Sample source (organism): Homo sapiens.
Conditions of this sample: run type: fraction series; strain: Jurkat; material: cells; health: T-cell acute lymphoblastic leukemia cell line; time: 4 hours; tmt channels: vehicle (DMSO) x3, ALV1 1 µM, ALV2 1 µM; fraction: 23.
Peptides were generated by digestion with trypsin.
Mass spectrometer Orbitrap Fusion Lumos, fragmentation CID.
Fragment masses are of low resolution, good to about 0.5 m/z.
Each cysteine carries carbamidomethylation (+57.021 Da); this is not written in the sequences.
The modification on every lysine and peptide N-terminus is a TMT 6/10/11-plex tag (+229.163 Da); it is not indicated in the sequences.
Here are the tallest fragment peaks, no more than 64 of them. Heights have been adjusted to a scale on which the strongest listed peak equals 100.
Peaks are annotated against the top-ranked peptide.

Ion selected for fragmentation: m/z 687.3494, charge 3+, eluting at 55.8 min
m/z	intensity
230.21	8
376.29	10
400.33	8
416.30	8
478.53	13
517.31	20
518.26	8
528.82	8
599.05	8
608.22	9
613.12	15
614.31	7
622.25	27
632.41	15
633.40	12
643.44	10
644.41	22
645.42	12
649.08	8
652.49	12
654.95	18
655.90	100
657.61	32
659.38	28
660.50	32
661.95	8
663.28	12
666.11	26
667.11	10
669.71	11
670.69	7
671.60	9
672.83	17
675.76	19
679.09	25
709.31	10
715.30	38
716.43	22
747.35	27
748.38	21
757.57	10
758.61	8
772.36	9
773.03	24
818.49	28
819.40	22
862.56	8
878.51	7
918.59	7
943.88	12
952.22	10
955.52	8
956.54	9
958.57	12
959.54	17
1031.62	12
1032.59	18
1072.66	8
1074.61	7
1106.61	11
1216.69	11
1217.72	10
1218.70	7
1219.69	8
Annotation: [(517.31, "y5"), (632.41, "y6"), (747.35, "y7"), (818.49, "y8"), (955.52, "y9"), (478.53, "y9 2+"), (528.82, "y10 2+"), (652.49, "y12 2+"), (709.31, "y13 2+"), (644.41, "b4"), (757.57, "b5"), (657.61, "b10 2+"), (715.30, "b11 2+"), (772.36, "b12 2+"), (643.44, "y12-H2O 2+"), (518.26, "y5 isotope"), (645.42, "b4 isotope")]
Hits:
1. ATIELCSTHAN[Deamidated]DASALR [almost certain, 99%]
Modified residues: deamidation on N11
Formula: C82[13C]4H143N24[15N]O31S
Theoretical neutral mass: 2059.0207 Da
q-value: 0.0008
Protein: Exportin-2 (CSE1L, P55060)
Species: Homo sapiens
Observed mass: 2059.026 Da
Residues whose order the peaks leave open: A1-E4, C6-S7, A13-R17